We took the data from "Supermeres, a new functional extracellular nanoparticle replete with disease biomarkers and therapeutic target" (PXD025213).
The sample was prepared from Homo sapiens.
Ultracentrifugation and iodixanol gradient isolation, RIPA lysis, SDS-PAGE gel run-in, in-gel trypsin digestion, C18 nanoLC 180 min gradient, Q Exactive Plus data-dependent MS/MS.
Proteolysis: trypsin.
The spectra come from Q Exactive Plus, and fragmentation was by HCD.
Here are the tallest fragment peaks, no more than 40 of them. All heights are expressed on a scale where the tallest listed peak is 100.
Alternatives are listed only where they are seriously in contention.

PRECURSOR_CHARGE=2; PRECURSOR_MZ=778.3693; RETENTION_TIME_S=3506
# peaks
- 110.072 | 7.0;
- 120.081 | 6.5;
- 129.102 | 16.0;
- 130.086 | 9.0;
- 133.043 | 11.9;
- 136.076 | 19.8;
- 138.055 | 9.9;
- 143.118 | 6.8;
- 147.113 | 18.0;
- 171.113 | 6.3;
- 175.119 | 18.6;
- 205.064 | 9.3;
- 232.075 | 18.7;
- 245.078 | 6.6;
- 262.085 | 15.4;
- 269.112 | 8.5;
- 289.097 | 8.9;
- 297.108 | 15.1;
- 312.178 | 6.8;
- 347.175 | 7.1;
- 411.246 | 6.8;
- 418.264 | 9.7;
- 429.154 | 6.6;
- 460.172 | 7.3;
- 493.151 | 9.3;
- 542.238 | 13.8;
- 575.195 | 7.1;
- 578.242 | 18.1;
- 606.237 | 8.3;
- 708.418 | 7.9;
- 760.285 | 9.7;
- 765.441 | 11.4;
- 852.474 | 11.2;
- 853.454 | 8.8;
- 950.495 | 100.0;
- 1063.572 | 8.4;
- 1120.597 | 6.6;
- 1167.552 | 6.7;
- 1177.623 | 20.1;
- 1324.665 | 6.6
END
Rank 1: AC[+57.0215]M[+15.9949]GGLPSNAYSAIK
How sure: confident, 99%
Also possible: -
Modified residues: carbamidomethylation on C2 and oxidation on M3; Calculated mass: 1554.7170 Da; Intensity explained: 68%; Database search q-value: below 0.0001; Protein: Cathepsin F (CTSF, Q9UBX1); Protein positions: 332-346; Species: Homo sapiens; Residues the ladder does not order: A1-C2, S8-Y11, S12-I14
Peaks accounted for: y1-H2O at 129.102, y1-NH3 at 130.086, immonium C(cam) at 133.043, immonium Y at 136.076, GL-CO internal at 143.118, y1 at 147.113, GL internal at 171.113, M[+15.9949]G internal at 205.064, b2 at 232.075, M[+15.9949]GG internal at 262.085, y4 at 418.264, b5-CH4SO at 429.154, b5 at 493.151, b6-CH4SO at 542.238, a6 at 578.242, b6 at 606.237, y8 at 853.454, y9 at 950.495, y10 at 1063.572, y11 at 1120.597, y12 at 1177.623, y13 at 1324.665